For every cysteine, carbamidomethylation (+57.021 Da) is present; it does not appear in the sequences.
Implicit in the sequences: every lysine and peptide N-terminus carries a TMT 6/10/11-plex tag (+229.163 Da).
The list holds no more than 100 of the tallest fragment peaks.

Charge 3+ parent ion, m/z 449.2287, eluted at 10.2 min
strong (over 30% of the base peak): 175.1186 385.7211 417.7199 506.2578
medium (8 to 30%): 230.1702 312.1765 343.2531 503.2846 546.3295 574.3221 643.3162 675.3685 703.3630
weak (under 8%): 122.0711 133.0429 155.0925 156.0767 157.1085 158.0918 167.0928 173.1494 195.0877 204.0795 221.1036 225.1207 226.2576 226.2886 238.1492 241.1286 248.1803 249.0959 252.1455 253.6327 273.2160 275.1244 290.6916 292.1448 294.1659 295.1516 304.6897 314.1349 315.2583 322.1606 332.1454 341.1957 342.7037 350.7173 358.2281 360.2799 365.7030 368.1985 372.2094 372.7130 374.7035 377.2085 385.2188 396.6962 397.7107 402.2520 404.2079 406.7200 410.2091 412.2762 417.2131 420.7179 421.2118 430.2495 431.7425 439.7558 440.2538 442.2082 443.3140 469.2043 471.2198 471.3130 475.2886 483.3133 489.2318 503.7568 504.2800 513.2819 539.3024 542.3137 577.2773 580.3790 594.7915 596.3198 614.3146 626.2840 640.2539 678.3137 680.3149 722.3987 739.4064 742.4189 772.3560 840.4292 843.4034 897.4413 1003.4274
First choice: LCAEHGHHR (0.99)
Formula: C53[13C]4H89N20[15N]O15S
Explained intensity: 46%
Backbone bonds with an ion: 8 of 8
Protein: Vacuolar protein sorting-associated protein 18 homolog (VPS18, Q9P253)
Protein positions: 703-711
Residues the ladder does not order: none
What each peak is:
* 133.04 = immonium C(cam)
* 157.11 = y1-H2O
* 158.09 = y1-NH3
* 175.12 = y1
* 225.12 = y3++
* 230.17 = tag ion
* 253.63 = y4++
* 294.17 = y2-H2O
* 295.15 = y2-NH3
* 312.18 = y2
* 315.26 = a1
* 322.16 = y5++
* 332.15 = HGH internal
* 343.25 = b1
* 420.72 = b5++
* 469.20 = HGHH internal
* 475.29 = a2
* 489.23 = y4-NH3
* 503.28 = b2
* 506.26 = y4
* 546.33 = a3
* 574.32 = b3
* 577.28 = b8-H2O++
* 626.28 = y5-NH3
* 643.32 = y5
* 675.37 = a4
* 703.36 = b4
* 772.36 = y6
* 840.43 = b5
* 843.40 = y7
* 897.44 = b6
* 1003.43 = y8

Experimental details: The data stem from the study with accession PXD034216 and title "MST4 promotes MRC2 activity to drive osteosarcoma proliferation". The sample derives from Homo sapiens. Experimental condition: strain: SaOS-2; material: osteosarcoma cells; tmt mix: MST4 overexpression and empty vector control, three replicates each. Proteins were proteolysed with trypsin. Instrument: Orbitrap Fusion (fragmentation by HCD).